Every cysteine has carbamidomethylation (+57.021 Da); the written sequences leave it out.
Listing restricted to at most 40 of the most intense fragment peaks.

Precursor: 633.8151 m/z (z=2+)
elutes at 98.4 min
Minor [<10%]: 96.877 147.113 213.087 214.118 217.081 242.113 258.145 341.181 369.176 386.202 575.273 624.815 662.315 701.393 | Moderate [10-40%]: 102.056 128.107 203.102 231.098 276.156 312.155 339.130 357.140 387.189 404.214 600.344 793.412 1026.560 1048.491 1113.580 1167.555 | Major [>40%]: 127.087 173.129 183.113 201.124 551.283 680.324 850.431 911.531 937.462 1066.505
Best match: VTESGLEFQEK, high, 99%
Molecular formula: C55H87N13O21 | Monoisotopic mass: 1265.6139 Da | Error: +1.3 ppm | Explained intensity: 77% | Bonds covered: 10 of 10 | Precursor neutral mass: 1265.616 Da | Stretches of unproven order: none
Marked peaks: 102.056 = imm E | 147.113 = y1 | 173.129 = a2 | 183.113 = b2-H2O | 201.124 = b2 | 203.102 = internal TE-CO | 213.087 = internal TE-H2O | 217.081 = internal ES | 231.098 = internal TE | 258.145 = y2-H2O | 276.156 = y2 | 312.155 = b3-H2O | 386.202 = y3-H2O | 387.189 = y3-NH3 | 404.214 = y3 | 551.283 = y4 | 575.273 = y10-H2O++ | 624.815 = precursor-H2O++ | 662.315 = y5-H2O | 680.324 = y5 | 793.412 = y6 | 850.431 = y7 | 937.462 = y8 | 1048.491 = y9-H2O | 1066.505 = y9 | 1167.555 = y10

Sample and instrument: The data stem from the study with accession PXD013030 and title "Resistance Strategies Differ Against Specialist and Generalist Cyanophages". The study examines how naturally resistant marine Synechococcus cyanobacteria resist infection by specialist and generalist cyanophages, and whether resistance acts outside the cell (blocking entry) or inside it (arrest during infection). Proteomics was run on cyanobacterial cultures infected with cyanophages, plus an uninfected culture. enzyme=trypsin. Note that the data were acquired on Q Exactive with HCD fragmentation.